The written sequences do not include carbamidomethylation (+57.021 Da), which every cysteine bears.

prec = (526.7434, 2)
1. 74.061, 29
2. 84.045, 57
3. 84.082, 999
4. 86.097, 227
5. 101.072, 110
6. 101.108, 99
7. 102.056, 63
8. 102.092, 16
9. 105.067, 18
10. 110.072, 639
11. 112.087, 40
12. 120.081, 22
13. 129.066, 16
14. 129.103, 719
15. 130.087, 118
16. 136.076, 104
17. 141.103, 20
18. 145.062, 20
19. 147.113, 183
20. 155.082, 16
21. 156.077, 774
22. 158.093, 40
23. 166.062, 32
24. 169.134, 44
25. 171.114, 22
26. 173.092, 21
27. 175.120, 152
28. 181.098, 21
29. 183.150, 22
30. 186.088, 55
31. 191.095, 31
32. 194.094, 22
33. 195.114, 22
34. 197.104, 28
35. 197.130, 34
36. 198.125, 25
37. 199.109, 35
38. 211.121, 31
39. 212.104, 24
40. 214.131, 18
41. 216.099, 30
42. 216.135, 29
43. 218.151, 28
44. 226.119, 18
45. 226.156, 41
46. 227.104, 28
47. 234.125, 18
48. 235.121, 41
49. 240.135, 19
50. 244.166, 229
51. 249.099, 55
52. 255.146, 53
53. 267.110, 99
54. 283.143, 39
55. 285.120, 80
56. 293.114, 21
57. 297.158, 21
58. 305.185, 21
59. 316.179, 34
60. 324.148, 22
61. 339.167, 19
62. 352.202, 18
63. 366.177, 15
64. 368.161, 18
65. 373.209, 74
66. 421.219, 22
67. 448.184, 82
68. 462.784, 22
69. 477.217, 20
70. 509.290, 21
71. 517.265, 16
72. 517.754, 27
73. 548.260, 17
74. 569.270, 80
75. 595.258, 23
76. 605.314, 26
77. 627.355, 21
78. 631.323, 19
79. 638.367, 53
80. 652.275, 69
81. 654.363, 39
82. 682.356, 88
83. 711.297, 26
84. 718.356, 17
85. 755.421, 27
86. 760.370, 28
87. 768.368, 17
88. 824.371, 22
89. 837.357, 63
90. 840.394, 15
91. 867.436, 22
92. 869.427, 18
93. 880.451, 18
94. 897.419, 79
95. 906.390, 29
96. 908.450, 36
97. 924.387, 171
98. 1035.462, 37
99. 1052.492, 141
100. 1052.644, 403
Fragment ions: 156.077 [y1 +H] | 285.120 [y2 +E] | 448.184 [y3 +Y] | 595.258 [y4 +F] | 652.275 [y5 +G] | 837.357 [y7 +GQ] | 924.387 [y8 +S] | 216.135 [b2 +KS] | 605.314 [b6] | 768.368 [b7 +Y] | 897.419 [b8 +E] | 267.110 [y2-H2O] | 198.125 [b2-H2O] | 199.109 [b2-NH3] | 255.146 [b3-H2O] | 101.108 [a1] | 368.161 [internal GFY] | 84.045 [immonium E-H2O] | 84.082 [immonium K-NH3] | 101.072 [immonium Q] | 102.056 [immonium E] | 110.072 [immonium H] | 120.081 [immonium F] | 136.076 [immonium Y]
What it could be:
1) KSGQGFYEH (confidence 99%)
Formula: C47H65N13O15 | Monoisotopic mass: 1051.4723 Da | Share of listed intensity explained: 48% | Bond coverage: 7 of 8 | Order not fixed by the main ion series: G3-Q4

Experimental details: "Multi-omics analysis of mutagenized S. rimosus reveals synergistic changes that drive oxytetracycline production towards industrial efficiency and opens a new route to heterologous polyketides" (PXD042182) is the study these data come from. Biological source: Streptomyces rimosus subsp. rimosus. The digest was prepared with trypsin. MS instrument: Q Exactive HF. Where isotope peaks gave a fragment's charge, it was converted to its singly charged m/z.